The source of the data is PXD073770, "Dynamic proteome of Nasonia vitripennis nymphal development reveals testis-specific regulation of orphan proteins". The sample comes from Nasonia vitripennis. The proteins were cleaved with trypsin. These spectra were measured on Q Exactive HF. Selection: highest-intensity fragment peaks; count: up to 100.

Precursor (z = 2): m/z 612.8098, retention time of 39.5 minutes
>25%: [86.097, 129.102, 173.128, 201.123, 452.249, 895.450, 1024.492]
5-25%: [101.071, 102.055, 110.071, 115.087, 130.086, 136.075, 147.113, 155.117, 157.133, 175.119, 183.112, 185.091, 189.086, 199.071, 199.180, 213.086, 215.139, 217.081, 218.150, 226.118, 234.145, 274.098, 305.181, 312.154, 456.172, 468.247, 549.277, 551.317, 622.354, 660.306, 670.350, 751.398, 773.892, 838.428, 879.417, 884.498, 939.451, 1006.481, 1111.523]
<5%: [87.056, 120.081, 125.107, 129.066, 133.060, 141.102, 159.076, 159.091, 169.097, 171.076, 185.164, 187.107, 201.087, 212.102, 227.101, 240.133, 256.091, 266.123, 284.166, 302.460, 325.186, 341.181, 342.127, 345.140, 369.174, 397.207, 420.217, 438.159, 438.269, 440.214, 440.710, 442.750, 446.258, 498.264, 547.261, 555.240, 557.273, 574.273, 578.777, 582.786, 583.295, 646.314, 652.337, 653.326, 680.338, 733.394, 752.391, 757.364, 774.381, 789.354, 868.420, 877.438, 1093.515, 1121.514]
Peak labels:
ion	m/z
y1 +K	147.113
y2 +A	218.150
y3 +S	305.181
y4 +F	452.249
y5 +V	551.317
y6 +A	622.354
y7 +E	751.398
y8 +S	838.428
y9 +G	895.450
y10 +E	1024.492
y11 +S	1111.523
b2 +LS	201.123
y1-18	129.102
y1-17	130.086
y9-18	877.438
y10-18	1006.481
y11-18	1093.515
y11-18^2	547.261
b2-18	183.112
b3-18	312.154
b4-18	369.174
a2	173.128
int SE-28	189.086
int SE-18	199.071
int EA	201.087
int SE	217.081
int GSEA	345.140
imm(L/I)	86.097
imm(E)	102.055
imm(F)	120.081
Call: LSEGSEAVFSAK (very strong, 99%)
Elemental formula: C53H85N13O20
Precursor mass error: +1.4 ppm
Share of listed intensity explained: 62%
Residues the ladder does not order: none
Probably mixed in: ASKPAAGSPQADWVAYSK, charge 3, m/z 611.98; its peaks: b2 159.076, y2 234.145, y3 397.207, y4 468.247, b8 670.350, y7 868.420, y8 939.451